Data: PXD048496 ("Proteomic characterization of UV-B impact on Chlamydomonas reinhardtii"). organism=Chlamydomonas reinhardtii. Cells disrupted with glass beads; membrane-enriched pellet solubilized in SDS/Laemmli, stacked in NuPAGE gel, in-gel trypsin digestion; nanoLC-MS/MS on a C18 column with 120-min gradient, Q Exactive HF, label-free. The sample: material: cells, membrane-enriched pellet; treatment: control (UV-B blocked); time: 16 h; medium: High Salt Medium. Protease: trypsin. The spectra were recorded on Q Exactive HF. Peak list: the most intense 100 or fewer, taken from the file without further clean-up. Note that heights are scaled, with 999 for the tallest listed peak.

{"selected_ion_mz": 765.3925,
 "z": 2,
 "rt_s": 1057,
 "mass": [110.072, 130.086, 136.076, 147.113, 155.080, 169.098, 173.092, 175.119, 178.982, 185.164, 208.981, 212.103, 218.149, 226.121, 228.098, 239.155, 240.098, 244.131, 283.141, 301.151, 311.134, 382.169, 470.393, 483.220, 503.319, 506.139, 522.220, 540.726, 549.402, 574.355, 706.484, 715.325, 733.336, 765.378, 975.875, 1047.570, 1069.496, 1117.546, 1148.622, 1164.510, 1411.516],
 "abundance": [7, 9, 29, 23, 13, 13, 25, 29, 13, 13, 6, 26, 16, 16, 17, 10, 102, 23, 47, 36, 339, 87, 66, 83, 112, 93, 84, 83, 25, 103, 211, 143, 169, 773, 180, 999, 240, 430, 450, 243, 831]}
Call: (pyro)-QQAATGSESLADLKK (very high, 99%)
Elemental formula: C64H108N18O25
Precursor error: -1.9 ppm
Protein's organism: Chlamydomonas reinhardtii
Matched peaks: y1-NH3 130.086, y1 147.113, int AT-H2O 155.080, int AT 173.092, a2 212.103, int AAT-H2O 226.121, b2 240.098, int AAT 244.131, a3 283.141, int AATG 301.151, b3 311.134, b4 382.169, b5 483.220, y4 503.319, y5 574.355, y10 1047.570, y11 1148.622